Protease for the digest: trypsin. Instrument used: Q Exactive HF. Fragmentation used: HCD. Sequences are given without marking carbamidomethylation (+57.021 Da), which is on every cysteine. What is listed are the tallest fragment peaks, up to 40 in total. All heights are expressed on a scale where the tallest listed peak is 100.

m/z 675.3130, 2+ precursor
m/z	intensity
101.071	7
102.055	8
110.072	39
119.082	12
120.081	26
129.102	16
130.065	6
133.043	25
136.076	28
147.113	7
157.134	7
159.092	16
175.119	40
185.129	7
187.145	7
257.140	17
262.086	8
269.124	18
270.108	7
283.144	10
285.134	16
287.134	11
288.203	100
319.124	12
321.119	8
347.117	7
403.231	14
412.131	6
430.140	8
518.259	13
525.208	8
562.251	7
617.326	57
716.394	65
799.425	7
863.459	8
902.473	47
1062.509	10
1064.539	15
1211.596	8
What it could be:
  EGTCWVVDDIR, probability 99%
Mods: only the fixed ones
Theoretical neutral mass: 1348.6082 Da
Explained intensity: 59%
Order not shown by the fragments: E1-T3
Matched peaks: y2 288.203, y6 716.394, y5 617.326, y7 902.473, y1 175.119, imm(C(cam)) 133.043, imm(W) 159.092, y3 403.231, y4 518.259, internal CW-CO 319.124, y8 1062.509, b4-H2O 430.140, a1 102.055, internal TC 262.086, internal CW 347.117, b3-H2O 270.108